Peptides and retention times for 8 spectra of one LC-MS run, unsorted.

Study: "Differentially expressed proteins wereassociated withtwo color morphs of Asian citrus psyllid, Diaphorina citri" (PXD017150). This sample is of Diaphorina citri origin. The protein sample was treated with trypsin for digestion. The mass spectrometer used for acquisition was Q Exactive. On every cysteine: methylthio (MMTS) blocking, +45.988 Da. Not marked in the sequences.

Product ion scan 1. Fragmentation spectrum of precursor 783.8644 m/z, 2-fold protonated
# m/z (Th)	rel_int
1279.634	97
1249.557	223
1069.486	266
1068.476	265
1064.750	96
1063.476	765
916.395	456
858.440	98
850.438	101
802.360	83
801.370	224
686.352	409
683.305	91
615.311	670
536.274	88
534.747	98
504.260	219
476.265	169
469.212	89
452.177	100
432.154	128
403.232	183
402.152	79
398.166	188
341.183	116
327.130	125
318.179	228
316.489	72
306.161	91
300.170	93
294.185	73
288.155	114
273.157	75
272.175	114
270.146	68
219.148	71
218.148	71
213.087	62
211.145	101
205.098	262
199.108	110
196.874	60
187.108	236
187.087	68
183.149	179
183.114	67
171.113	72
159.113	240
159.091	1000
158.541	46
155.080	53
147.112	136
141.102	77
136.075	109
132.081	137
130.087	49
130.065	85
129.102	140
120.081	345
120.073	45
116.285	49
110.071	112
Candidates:
1. FGLWFDDAPDNAAK (99%)
Identified fragments: 147.112 is y1 | 218.148 is y2 | 403.232 is y4 | 615.311 is y6 | 686.352 is y7 | 801.370 is y8 | 916.395 is y9 | 1063.476 is y10 | 1249.557 is y11 | 205.098 is b2 | 318.179 is b3 | 504.260 is b4 | 129.102 is y1-H2O | 130.087 is y1-NH3 | 187.087 is b2-H2O | 300.170 is b3-H2O | 476.265 is a4 | 171.113 is internal GL | 213.087 is internal PD | 327.130 is internal PDN | 398.166 is internal APDN | 120.081 is immonium F | 159.091 is immonium W
Eluted at 61.5 min

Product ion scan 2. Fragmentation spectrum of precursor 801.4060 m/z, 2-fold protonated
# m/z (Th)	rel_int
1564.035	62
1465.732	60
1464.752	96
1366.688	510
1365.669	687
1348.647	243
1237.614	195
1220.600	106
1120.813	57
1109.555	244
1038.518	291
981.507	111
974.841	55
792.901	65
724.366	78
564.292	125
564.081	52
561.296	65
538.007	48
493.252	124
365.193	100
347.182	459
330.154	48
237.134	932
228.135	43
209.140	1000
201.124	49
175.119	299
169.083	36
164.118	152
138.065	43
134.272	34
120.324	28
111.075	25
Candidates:
1. HVQQAGGSLYATVDR (99%)
Identified fragments: 175.119 is y1 | 561.296 is y5 | 724.366 is y6 | 981.507 is y9 | 1038.518 is y10 | 1109.555 is y11 | 1237.614 is y12 | 1365.669 is y13 | 1464.752 is y14 | 237.134 is b2 | 365.193 is b3 | 493.252 is b4 | 564.292 is b5 | 1220.600 is y12-NH3 | 1348.647 is y13-NH3 | 347.182 is b3-H2O | 209.140 is a2 | 201.124 is internal SL | 228.135 is internal VQ
Eluted at 23.5 min

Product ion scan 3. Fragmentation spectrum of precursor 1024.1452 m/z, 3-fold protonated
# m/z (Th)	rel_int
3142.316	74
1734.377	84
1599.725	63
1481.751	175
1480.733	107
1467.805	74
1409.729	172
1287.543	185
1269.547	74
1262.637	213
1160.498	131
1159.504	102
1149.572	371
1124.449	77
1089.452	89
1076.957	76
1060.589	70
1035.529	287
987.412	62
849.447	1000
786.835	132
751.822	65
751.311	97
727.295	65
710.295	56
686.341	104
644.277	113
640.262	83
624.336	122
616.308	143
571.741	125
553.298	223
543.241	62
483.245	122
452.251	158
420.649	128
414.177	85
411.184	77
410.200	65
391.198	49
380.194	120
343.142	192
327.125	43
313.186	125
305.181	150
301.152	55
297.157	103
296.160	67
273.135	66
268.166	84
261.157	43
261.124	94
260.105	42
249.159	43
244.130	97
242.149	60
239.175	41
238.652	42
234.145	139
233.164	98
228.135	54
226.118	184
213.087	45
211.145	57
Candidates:
1. QAIDDDSNQTAQMTAAFLNWPQATFASK (99%)
Identified fragments: 234.145 is y2 | 305.181 is y3 | 452.251 is y4 | 553.298 is y5 | 624.336 is y6 | 849.447 is y8 | 1035.529 is y9 | 1149.572 is y10 | 1262.637 is y11 | 1409.729 is y12 | 313.186 is b3 | 543.241 is b5 | 987.412 is b9 | 1287.543 is b12 | 296.160 is b3-NH3 | 410.200 is b4-H2O | 411.184 is b4-NH3 | 640.262 is b6-H2O | 727.295 is b7-H2O | 1269.547 is b12-H2O | 226.118 is internal PQ | 228.135 is internal LN | 244.130 is internal TAA | 260.105 is internal QM | 297.157 is internal PQA | 301.152 is internal QTA | 391.198 is internal TAAF | 616.308 is internal PQATFA
Eluted at 78.9 min

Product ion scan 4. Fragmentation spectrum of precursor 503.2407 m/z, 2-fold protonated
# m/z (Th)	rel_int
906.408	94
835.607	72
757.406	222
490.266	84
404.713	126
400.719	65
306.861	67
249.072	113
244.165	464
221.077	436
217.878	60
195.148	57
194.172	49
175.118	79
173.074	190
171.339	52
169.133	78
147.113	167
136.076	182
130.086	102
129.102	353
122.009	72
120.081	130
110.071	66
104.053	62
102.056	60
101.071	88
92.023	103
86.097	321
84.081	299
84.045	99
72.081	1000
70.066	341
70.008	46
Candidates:
1. VCTESPVPK (95%)
Identified fragments: 147.113 is y1 | 244.165 is y2 | 757.406 is y7 | 906.408 is y8 | 249.072 is b2 | 129.102 is y1-H2O | 130.086 is y1-NH3 | 221.077 is a2 | 70.066 is immonium P | 72.081 is immonium V | 84.045 is immonium E-H2O | 84.081 is immonium K-NH3 | 102.056 is immonium E
Eluted at 20.9 min

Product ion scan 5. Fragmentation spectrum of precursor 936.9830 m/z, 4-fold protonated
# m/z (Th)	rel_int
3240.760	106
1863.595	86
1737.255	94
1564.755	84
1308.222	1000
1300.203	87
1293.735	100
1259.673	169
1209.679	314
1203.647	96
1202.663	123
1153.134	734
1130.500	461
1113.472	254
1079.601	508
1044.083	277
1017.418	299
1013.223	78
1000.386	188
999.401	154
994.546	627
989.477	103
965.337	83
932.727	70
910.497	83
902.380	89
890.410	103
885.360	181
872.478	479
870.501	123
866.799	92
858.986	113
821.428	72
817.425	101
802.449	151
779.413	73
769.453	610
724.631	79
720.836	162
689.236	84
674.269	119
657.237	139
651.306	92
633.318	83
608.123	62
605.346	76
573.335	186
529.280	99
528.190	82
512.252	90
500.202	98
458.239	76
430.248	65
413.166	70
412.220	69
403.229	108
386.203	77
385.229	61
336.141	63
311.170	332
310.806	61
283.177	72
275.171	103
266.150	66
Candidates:
1. IDSDNEQTNIPNVFAVGDVLHEKPELTPVAVQAGK (99%)
Identified fragments: 275.171 is y3 | 403.229 is y4 | 573.335 is y6 | 769.453 is y8 | 385.229 is y8²⁺ | 870.501 is y9 | 1209.679 is y12 | 605.346 is y12²⁺ | 802.449 is y15²⁺ | 858.986 is y16²⁺ | 994.546 is y19²⁺ | 1044.083 is y20²⁺ | 1079.601 is y21²⁺ | 1153.134 is y22²⁺ | 1202.663 is y23²⁺ | 1259.673 is y24²⁺ | 1308.222 is y25²⁺ | 872.478 is y25³⁺ | 674.269 is b6 | 1017.418 is b9 | 1130.500 is b10 | 386.203 is y4-NH3 | 413.166 is b4-H2O | 528.190 is b5-NH3 | 657.237 is b6-NH3 | 885.360 is b8-H2O | 999.401 is b9-H2O | 1000.386 is b9-NH3 | 1113.472 is b10-NH3 | 932.727 is prec-NH3⁴⁺ | 311.170 is internal PNV | 458.239 is internal PNVF | 529.280 is internal PNVFA
Eluted at 65.3 min

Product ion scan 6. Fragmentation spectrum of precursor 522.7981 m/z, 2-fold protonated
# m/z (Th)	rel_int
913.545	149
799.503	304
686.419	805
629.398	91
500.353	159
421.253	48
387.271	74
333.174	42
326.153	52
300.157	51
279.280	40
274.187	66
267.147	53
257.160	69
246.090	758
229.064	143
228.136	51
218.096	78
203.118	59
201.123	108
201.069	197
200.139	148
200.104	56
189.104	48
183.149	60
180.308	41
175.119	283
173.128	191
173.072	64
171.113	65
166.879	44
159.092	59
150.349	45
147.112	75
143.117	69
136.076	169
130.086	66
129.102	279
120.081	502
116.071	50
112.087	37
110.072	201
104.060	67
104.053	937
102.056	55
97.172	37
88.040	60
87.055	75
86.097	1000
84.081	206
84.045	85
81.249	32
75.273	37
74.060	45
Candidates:
1. MNIGELLVR (99%)
Identified fragments: 175.119 is y1 | 274.187 is y2 | 387.271 is y3 | 500.353 is y4 | 629.398 is y5 | 686.419 is y6 | 799.503 is y7 | 913.545 is y8 | 246.090 is b2 | 257.160 is y2-NH3 | 229.064 is b2-NH3 | 218.096 is a2 | 143.117 is internal IG-CO | 171.113 is internal IG | 200.139 is internal NI-CO | 228.136 is internal NI | 300.157 is internal IGE | 84.045 is immonium E-H2O | 86.097 is immonium L/I | 87.055 is immonium N | 102.056 is immonium E | 104.053 is immonium M | 112.087 is immonium R-NH3
Eluted at 55.3 min

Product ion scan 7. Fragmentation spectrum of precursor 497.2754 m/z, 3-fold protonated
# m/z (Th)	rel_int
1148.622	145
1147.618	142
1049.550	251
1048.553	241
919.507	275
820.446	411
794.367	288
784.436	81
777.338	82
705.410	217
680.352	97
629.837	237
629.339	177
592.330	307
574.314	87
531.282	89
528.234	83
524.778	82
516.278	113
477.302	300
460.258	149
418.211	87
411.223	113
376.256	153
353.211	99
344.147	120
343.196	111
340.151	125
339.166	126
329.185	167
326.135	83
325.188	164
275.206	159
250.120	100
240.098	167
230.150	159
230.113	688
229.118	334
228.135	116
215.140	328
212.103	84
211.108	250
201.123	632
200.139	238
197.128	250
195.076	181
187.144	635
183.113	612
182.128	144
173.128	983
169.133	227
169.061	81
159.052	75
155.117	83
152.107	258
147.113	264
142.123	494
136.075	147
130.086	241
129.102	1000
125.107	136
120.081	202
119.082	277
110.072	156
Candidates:
1. LTQVEVDLDTTKK (99%)
Identified fragments: 147.113 is y1 | 275.206 is y2 | 376.256 is y3 | 477.302 is y4 | 592.330 is y5 | 705.410 is y6 | 353.211 is y6²⁺ | 820.446 is y7 | 919.507 is y8 | 460.258 is y8²⁺ | 1048.553 is y9 | 524.778 is y9²⁺ | 1147.618 is y10 | 574.314 is y10²⁺ | 215.140 is b2 | 343.196 is b3 | 129.102 is y1-H2O | 130.086 is y1-NH3 | 230.150 is y4-H2O²⁺ | 629.339 is y11-H2O²⁺ | 680.352 is y12-NH3²⁺ | 197.128 is b2-H2O | 325.188 is b3-H2O | 187.144 is a2 | 326.135 is internal EVD-H2O | 344.147 is internal EVD | 629.837 is y11-H2O²⁺+i | 1049.550 is y9+i | 1148.622 is y10+i
Eluted at 27.8 min

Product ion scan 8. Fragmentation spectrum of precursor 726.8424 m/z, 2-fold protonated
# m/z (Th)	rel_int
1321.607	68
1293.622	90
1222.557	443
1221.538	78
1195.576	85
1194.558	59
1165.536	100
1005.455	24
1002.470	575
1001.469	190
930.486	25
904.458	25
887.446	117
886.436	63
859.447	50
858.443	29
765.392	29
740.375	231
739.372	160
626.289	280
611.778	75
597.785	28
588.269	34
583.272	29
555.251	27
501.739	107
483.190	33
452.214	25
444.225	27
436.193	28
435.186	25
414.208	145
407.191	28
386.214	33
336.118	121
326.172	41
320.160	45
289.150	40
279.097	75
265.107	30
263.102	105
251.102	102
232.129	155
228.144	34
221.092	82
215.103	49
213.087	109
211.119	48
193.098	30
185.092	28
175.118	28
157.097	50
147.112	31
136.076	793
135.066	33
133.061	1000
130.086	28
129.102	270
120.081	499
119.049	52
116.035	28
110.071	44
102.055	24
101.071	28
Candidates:
1. ARGEPDIFDYGVN (99%)
Identified fragments: 133.061 is y1 | 232.129 is y2 | 289.150 is y3 | 452.214 is y4 | 228.144 is b2 | 414.208 is b4 | 626.289 is b6 | 739.372 is b7 | 886.436 is b8 | 1001.469 is b9 | 1221.538 is b11 | 116.035 is y1-NH3 | 215.103 is y2-NH3 | 435.186 is y4-NH3 | 211.119 is b2-NH3 | 386.214 is a4 | 858.443 is a8 | 129.102 is internal GV-CO | 157.097 is internal GV | 185.092 is internal PD-CO | 193.098 is internal YG-CO | 213.087 is internal PD | 221.092 is internal YG | 251.102 is internal DY-CO | 263.102 is internal FD | 279.097 is internal DY | 320.160 is internal YGV | 326.172 is internal PDI | 336.118 is internal DYG | 483.190 is internal FDYG | 588.269 is internal PDIFD | 102.055 is immonium E | 120.081 is immonium F | 136.076 is immonium Y
Eluted at 49.7 min